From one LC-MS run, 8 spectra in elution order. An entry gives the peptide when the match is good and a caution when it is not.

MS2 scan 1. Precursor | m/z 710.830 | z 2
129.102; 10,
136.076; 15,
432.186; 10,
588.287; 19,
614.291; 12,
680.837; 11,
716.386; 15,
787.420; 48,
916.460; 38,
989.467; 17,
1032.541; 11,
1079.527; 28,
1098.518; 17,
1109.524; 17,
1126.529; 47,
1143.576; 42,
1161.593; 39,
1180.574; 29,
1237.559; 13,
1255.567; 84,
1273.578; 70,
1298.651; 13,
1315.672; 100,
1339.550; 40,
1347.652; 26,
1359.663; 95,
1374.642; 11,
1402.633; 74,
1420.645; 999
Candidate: (-17.03)-QETYEAKRHEF - confident, 99%
Fragment matches:
Y immonium 136.076
y3 432.186
y4 588.287
y5 716.386
y6 787.420
y7 916.460
b8 989.467
y8 1079.527
b9 1126.529
y9 1180.574
b10-H2O 1237.559
b10 1255.567
parent 1420.645

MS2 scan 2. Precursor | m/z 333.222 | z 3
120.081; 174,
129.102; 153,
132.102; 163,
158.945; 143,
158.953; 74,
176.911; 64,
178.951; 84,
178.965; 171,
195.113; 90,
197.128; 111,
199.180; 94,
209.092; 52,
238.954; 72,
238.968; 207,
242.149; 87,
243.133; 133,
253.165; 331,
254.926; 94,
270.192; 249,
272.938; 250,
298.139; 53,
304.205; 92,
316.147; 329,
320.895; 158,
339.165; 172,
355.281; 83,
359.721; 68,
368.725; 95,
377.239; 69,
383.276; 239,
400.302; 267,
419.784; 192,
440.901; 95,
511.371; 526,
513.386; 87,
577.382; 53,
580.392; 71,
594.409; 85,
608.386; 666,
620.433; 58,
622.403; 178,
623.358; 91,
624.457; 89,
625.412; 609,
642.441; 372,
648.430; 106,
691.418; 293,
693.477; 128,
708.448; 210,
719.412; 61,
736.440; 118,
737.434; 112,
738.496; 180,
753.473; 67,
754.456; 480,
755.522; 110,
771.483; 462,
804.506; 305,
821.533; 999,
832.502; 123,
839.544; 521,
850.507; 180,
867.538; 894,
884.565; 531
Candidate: ILRKNQIL - possible, 55%; else ILRLKNQL - unlikely, 30%; else IIKRNQLL - unlikely, 10%
The fragments do not clearly separate these candidates.
Fragment matches for the first candidate:
y1 132.102
a2 199.180
b5-H2O++ 304.205
a3 355.281
b6-NH3++ 368.725
b6++ 377.239
b3 383.276
b4 511.371
b5-NH3 608.386
b5 625.412
b6-NH3 736.440
b6 753.473
y6-NH3 754.456
y6 771.483
y7-NH3 867.538
y7 884.565

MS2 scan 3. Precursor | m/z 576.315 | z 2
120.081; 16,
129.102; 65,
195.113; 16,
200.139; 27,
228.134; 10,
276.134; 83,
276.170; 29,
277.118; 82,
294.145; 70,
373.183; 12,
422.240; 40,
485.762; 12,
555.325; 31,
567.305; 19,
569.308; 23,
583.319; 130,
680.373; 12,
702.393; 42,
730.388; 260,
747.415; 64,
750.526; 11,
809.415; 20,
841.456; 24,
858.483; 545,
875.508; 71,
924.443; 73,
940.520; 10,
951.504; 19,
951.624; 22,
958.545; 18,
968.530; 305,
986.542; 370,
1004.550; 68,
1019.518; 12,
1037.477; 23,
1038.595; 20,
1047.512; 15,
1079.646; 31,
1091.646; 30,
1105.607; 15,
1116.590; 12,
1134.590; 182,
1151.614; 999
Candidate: no reliable match

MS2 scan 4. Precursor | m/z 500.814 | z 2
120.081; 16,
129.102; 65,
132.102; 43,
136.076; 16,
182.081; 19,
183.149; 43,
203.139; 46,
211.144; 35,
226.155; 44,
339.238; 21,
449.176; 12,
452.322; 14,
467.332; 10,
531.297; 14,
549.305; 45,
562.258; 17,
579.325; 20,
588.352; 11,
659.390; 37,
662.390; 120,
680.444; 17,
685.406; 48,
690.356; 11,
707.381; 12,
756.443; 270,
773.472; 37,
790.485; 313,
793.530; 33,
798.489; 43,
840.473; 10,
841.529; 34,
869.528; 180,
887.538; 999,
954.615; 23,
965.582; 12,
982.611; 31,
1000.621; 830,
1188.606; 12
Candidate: LPKLKSMAL - confident, 99%
Fragment matches:
y1 132.102
a2 183.149
y2 203.139
b2 211.144
internal PK 226.155
b3 339.238
b4 452.322
internal PKLK 467.332
y5-H2O 531.297
y5 549.305
y6 662.390
internal PKLKSM 685.406
y7 790.485
b7 798.489
a8 841.529
b8 869.528
y8 887.538
parent 1000.621

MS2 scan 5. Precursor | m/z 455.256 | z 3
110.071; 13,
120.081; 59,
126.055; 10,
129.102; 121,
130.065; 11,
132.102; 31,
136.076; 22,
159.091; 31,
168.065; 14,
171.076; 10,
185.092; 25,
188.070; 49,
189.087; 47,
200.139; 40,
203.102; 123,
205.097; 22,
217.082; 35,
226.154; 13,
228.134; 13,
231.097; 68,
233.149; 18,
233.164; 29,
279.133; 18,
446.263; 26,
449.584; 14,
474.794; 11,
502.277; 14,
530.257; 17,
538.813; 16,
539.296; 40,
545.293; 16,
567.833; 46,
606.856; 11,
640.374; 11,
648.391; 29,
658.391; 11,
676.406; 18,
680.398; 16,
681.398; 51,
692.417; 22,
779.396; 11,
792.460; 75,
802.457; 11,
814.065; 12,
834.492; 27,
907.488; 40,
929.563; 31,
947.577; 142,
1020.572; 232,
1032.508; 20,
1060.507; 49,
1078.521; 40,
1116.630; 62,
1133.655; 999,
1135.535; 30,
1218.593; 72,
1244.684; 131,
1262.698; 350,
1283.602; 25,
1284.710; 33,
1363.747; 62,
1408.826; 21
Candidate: TELIDRFKRW - probable, 95%
Fragment matches:
F immonium 120.081
W immonium 159.091
a2 203.102
y1 205.097
b2 231.097
b8++ 502.277
y5 792.460
y6 907.488
y7 1020.572
y8-NH3 1116.630
y8 1133.655
y9-H2O 1244.684
y9 1262.698
parent 1363.747

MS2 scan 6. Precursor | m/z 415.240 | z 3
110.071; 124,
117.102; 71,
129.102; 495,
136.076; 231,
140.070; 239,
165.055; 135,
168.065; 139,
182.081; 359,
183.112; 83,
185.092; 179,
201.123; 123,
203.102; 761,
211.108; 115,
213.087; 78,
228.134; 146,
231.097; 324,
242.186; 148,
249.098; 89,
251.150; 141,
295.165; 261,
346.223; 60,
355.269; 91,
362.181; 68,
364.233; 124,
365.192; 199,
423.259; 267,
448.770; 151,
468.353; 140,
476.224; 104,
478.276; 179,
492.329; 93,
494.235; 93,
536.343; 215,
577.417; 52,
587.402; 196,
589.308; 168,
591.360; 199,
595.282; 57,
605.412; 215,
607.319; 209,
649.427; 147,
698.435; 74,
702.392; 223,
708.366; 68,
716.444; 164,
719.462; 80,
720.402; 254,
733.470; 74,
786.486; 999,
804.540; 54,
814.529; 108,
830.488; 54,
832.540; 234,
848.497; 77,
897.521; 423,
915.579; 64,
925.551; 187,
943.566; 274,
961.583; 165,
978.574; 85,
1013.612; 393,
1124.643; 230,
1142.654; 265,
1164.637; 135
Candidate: TEVQHLIKLY - confident, 99%
Fragment matches:
H immonium 110.071
Y immonium 136.076
y1 182.081
a2 203.102
b2-H2O 213.087
internal VQ 228.134
b2 231.097
internal IK 242.186
internal HL 251.150
y2 295.165
internal LIK 355.269
internal HLI 364.233
internal VQH 365.192
y3 423.259
internal LIKL 468.353
internal VQHL 478.276
internal HLIK 492.329
internal EVQH 494.235
y4 536.343
b5 595.282
y5 649.427
b6 708.366
y6 786.486
y7-NH3 897.521
y8 1013.612
y9-H2O 1124.643
y9 1142.654

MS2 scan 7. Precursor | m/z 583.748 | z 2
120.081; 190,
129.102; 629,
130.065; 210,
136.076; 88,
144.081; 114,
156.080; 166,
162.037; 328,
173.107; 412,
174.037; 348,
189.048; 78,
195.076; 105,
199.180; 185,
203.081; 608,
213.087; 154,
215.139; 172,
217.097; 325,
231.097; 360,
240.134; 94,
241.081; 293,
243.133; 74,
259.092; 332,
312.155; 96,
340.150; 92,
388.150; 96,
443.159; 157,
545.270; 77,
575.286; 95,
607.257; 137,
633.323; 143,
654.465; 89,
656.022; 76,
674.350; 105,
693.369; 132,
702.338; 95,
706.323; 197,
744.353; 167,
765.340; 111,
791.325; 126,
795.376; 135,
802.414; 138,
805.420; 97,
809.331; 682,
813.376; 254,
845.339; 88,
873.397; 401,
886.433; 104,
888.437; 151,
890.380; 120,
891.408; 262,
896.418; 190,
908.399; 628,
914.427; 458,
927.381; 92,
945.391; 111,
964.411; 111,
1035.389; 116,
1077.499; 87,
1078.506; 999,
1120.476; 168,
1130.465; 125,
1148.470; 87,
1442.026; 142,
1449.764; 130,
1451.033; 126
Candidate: no reliable match

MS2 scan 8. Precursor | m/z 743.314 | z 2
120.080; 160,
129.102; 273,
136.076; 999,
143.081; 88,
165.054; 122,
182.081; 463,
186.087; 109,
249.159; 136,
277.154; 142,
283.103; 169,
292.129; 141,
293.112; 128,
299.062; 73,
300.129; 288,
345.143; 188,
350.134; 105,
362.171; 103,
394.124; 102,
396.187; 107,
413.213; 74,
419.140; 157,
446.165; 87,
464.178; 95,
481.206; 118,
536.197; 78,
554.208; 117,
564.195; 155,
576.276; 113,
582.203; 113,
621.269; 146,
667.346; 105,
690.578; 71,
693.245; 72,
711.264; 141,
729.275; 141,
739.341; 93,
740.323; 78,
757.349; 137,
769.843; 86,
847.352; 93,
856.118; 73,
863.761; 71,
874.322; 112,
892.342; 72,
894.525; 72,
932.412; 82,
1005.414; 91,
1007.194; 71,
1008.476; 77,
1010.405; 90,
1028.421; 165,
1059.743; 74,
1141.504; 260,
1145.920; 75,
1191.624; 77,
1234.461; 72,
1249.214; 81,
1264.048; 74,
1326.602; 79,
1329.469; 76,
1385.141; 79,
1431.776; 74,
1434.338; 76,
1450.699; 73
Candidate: STDDYFYINGQY - confident, 98%
Fragment matches:
F immonium 120.080
Y immonium 136.076
y1 182.081
y2-H2O 292.129
y2-NH3 293.112
internal NGQ 300.129
y3-NH3 350.134
internal DDY 394.124
internal INGQ 413.213
b4 419.140
y4-NH3 464.178
y4 481.206
a5 554.208
b5-H2O 564.195
b5 582.203
b6-H2O 711.264
b6 729.275
y6-NH3 740.323
y6 757.349
b7-H2O 874.322
b7 892.342
b8 1005.414

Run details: Taxonomy: Homo sapiens. Enzyme field: none; sample not digested. Instrument | Orbitrap Fusion Lumos.